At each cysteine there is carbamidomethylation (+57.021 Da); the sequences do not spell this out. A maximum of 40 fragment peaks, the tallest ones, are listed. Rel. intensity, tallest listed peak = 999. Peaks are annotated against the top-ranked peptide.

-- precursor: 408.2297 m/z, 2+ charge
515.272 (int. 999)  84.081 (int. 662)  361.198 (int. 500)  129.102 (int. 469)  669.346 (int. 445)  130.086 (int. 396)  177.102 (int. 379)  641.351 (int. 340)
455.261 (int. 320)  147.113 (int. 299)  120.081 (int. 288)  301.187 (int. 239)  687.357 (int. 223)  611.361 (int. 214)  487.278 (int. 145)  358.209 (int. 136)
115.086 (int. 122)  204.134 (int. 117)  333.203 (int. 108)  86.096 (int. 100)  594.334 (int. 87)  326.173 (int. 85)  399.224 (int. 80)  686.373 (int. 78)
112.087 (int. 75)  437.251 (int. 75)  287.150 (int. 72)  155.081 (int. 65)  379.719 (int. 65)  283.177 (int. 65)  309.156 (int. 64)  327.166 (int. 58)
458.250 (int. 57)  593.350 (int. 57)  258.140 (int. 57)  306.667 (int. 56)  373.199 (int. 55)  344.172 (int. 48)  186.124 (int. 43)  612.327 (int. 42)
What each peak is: 147.113: y1 | 204.134: y2 | 301.187: y3 | 358.209: y4 | 455.261: y5 | 611.361: y6 | 379.719: y7++ | 361.198: b3 | 458.250: b4 | 515.272: b5 | 258.140: b5++ | 612.327: b6 | 306.667: b6++ | 669.346: b7 | 129.102: y1-H2O | 130.086: y1-NH3 | 186.124: y2-H2O | 283.177: y3-H2O | 594.334: y6-NH3 | 344.172: b3-NH3 | 326.173: b7-H2O++ | 177.102: a2 | 333.203: a3 | 487.278: a5 | 641.351: a7 | 399.224: precursor-H2O++ | 155.081: PG internal | 309.156: PGPG internal | 84.081: imm(K-NH3) | 112.087: imm(R-NH3) | 120.081: imm(F)
Peptide call: GFRPGPGK (confident, 99%)
Modifications: none | Bond coverage: 7 of 7 | Protein match: Biotin carboxylase (KIW84_070615, A0A9D4VGS8) | Taxon: Pisum sativum | Order not fixed by the main ion series: none

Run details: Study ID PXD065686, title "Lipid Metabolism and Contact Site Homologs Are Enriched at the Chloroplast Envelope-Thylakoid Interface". The sample derives from Lathyrus oleraceus. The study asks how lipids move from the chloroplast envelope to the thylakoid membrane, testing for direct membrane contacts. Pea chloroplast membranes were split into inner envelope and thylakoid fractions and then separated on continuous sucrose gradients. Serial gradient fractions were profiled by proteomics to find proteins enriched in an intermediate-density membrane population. Recorded for this sample: material: chloroplast membrane fraction; extract: sucrose gradient membrane fraction, in-gel tryptic digest. Protein digestion was performed with trypsin. Acquisition was done on Orbitrap Eclipse.